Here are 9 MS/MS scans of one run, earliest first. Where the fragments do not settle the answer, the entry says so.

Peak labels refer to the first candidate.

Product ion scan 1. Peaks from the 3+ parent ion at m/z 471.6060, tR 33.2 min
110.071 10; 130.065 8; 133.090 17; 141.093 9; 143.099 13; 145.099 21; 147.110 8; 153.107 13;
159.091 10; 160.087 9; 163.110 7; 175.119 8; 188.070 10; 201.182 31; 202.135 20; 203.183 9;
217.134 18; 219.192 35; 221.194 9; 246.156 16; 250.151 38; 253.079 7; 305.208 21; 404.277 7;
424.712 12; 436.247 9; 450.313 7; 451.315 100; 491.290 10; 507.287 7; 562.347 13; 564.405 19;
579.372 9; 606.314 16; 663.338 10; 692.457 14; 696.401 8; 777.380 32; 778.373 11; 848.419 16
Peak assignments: 159.091 -> W immonium | 451.315 -> y1 | 491.290 -> b1 | 564.405 -> y2 | 606.314 -> b2 | 663.338 -> b3 | 777.380 -> b4 | 848.419 -> b5
What it could be:
* [iTRAQ8plex]-WDGNALK[iTRAQ8plex] at M+1 (fairly high)
Observed mass: 1411.796 Da (M+1 peak) | Stretches of unproven order: none

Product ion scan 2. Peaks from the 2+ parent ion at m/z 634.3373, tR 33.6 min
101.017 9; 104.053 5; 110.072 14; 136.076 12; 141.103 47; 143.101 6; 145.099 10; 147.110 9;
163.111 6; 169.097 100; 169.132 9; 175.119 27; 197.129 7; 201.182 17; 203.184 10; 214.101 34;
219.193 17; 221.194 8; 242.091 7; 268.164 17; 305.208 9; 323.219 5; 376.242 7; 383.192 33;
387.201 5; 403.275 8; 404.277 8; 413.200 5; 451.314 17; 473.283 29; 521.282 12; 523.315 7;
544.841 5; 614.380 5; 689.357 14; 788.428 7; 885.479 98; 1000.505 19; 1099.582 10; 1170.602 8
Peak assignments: 141.103 -> a2 | 169.097 -> b2 | 169.132 -> int PV-CO | 175.119 -> y1 | 197.129 -> int PV | 268.164 -> b3 | 383.192 -> b4 | 413.200 -> int DPVT | 473.283 -> y4 | 689.357 -> y6 | 788.428 -> y7 | 885.479 -> y8 | 1000.505 -> y9 | 1099.582 -> y10 | 1170.602 -> y11
What it could be:
* PAVDPVTDLANR (high)
Observed mass: 1266.660 Da | Stretches of unproven order: T7-D8, L9-N11

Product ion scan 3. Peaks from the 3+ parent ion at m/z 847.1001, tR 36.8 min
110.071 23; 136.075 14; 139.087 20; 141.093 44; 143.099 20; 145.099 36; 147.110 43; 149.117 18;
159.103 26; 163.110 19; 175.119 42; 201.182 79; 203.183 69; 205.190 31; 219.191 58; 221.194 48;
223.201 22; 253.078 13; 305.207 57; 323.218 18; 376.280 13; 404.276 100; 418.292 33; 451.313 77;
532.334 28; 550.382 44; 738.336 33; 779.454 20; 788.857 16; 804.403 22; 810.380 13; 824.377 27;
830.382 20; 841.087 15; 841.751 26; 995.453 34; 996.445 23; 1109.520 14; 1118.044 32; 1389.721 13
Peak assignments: 305.207 -> cleaved tag | 376.280 -> a1 | 404.276 -> b1 | 451.313 -> y1 | 532.334 -> b2 | 550.382 -> y2 | 779.454 -> y4 | 841.087 -> precursor-H2O+++ | 995.453 -> y16-H2O++
What it could be:
* [iTRAQ8plex]-VQSNQGTFGDDTALNDVK[iTRAQ8plex] and a sodium ion in place of a proton (+21.982 Da), position not fixed by the fragments (low)
Observed mass: 2538.278 Da

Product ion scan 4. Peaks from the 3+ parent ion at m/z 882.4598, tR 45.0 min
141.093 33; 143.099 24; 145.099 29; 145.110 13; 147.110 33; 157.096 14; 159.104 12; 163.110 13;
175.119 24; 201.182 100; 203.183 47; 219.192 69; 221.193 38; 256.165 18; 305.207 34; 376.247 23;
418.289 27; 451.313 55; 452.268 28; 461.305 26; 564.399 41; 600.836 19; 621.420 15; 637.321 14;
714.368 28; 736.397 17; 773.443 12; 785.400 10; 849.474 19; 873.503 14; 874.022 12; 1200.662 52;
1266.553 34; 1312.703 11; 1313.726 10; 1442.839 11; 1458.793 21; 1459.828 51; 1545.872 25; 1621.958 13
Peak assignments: 175.119 -> y1 | 376.247 -> b1 | 637.321 -> b3 | 736.397 -> b4 | 849.474 -> b5 | 1266.553 -> y10
What it could be:
* [iTRAQ8plex]-ATC[Carbamidomethyl]VLPK[iTRAQ8plex]PGMTEEFNWR at M+1 (medium)
Observed mass: 2644.358 Da (M+1 peak)

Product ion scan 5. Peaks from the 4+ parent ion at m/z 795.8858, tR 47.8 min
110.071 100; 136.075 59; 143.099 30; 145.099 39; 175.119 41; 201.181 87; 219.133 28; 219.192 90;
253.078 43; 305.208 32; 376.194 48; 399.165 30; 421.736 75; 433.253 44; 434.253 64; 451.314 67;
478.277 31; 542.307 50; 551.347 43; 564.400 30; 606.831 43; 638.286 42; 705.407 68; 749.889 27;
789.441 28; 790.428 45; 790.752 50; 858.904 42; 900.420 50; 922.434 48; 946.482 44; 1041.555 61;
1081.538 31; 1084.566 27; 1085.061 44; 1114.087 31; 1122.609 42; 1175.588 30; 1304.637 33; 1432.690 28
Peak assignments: 110.071 -> H immonium | 175.119 -> y1 | 376.194 -> y3 | 434.253 -> b1 | 638.286 -> y5 | 858.904 -> b12++ | 900.420 -> b13-H2O++ | 922.434 -> y9
What it could be:
* [iTRAQ8plex]-ELLEEHGESC[Carbamidomethyl]LDTVQDVGGAVFN[Deamidated]SNR (low)
Observed mass: 3179.514 Da

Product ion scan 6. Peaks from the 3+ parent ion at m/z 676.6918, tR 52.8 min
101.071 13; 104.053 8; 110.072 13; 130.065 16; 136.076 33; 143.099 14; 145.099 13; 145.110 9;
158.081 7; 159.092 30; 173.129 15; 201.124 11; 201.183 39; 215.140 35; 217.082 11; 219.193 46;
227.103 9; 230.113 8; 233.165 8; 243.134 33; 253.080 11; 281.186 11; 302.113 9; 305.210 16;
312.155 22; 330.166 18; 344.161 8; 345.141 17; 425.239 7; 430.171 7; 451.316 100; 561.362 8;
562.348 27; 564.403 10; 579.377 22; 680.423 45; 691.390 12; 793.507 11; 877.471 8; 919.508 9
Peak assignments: 101.071 -> Q immonium | 159.092 -> W immonium | 173.129 -> int SI-CO | 201.124 -> int SI | 215.140 -> a2 | 217.082 -> int ES | 230.113 -> int TQ | 243.134 -> b2 | 302.113 -> int WD | 312.155 -> b3-H2O | 330.166 -> b3 | 345.141 -> int SEQ | 425.239 -> b4-H2O | 430.171 -> int QWD | 451.316 -> y1 | 561.362 -> y2-H2O | 562.348 -> y2-NH3 | 579.377 -> y2 | 680.423 -> y3 | 793.507 -> y4
What it could be:
* LESISEQWDFLTQK[iTRAQ8plex] (fairly high)
From protein: Spectrin alpha chain (C7M84_018870, A0A3R7LUE4) | Organism: Penaeus vannamei | Observed mass: 2027.054 Da | Stretches of unproven order: L1-E2, I4-F10

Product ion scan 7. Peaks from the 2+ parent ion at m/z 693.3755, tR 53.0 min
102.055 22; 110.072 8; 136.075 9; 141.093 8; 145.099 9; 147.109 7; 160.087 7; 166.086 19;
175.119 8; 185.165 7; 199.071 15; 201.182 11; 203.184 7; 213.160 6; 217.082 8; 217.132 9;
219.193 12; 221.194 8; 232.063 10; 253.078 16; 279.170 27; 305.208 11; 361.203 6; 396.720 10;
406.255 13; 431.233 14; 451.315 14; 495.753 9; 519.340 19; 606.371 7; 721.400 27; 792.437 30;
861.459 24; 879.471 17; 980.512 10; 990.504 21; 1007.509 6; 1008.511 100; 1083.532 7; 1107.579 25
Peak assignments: 102.055 -> E immonium | 166.086 -> y1 | 185.165 -> int VL-CO | 199.071 -> int SE-H2O | 213.160 -> int VL | 217.082 -> int SE | 279.170 -> y2 | 406.255 -> b1 | 519.340 -> b2 | 606.371 -> b3 | 721.400 -> b4 | 792.437 -> b5 | 861.459 -> b6-H2O | 879.471 -> b6 | 980.512 -> a7 | 990.504 -> b7-H2O | 1008.511 -> b7 | 1107.579 -> b8
What it could be:
* [iTRAQ8plex]-TISDASEVLF (high)
From protein: VWFA domain-containing protein (C7M84_015310, A0A423SR26) | Organism: Penaeus vannamei | Observed mass: 1384.736 Da | Peptide ends: one end was not made by the enzyme | Stretches of unproven order: none

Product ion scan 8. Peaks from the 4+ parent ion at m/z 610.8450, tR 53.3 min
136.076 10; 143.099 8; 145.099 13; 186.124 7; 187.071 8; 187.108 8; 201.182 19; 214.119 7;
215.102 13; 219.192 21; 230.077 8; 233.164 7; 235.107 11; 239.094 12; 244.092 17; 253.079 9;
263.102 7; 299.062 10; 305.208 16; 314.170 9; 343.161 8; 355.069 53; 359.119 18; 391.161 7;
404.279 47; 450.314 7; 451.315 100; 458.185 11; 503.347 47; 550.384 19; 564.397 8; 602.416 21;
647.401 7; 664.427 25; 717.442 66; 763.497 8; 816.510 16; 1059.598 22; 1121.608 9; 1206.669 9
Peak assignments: 186.124 -> int VN-CO | 187.071 -> int GE | 187.108 -> int VD-CO | 214.119 -> int VN | 215.102 -> int VD | 230.077 -> int N[Deamidated]GG | 235.107 -> int DF-CO | 244.092 -> int QD | 263.102 -> int DF | 314.170 -> int VVD | 343.161 -> int DVQ | 359.119 -> int N[Deamidated]GGE | 391.161 -> int QDF | 404.279 -> b1 | 451.315 -> y1 | 458.185 -> int DVQD | 503.347 -> b2 | 550.384 -> y2 | 602.416 -> b3 | 647.401 -> y3-NH3 | 664.427 -> y3 | 717.442 -> b4 | 763.497 -> y4 | 816.510 -> b5 | 1059.598 -> b7 | 1121.608 -> y8 | 1206.669 -> b8
What it could be:
* [iTRAQ8plex]-VVVDVQDFIN[Deamidated]GGEVNVK[iTRAQ8plex] (fairly high)
From protein: SHSP domain-containing protein (C7M84_019848, A0A3R7NMZ6) | Organism: Penaeus vannamei | Observed mass: 2439.351 Da | Stretches of unproven order: Q6-D7, N10-E13

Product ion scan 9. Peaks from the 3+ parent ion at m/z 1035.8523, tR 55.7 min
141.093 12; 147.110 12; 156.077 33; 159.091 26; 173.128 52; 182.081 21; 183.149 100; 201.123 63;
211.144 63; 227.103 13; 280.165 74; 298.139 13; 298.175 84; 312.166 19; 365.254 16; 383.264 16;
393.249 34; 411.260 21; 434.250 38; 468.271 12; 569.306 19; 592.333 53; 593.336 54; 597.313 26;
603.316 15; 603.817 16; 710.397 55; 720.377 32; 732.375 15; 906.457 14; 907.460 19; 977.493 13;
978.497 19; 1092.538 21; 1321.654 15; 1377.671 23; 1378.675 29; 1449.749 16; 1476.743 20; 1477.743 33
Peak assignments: 156.077 -> y1 | 159.091 -> W immonium | 312.166 -> y3 | 468.271 -> b1 | 569.306 -> y6 | 597.313 -> b2 | 710.397 -> b3
What it could be:
* [iTRAQ8plex]-YELPGWAENVLSDPEAAQYVSGIGVH (low)
Observed mass: 3104.535 Da

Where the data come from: Sample: Penaeus vannamei. The proteins underwent trypsin digestion. Instrument used: Q Exactive HF.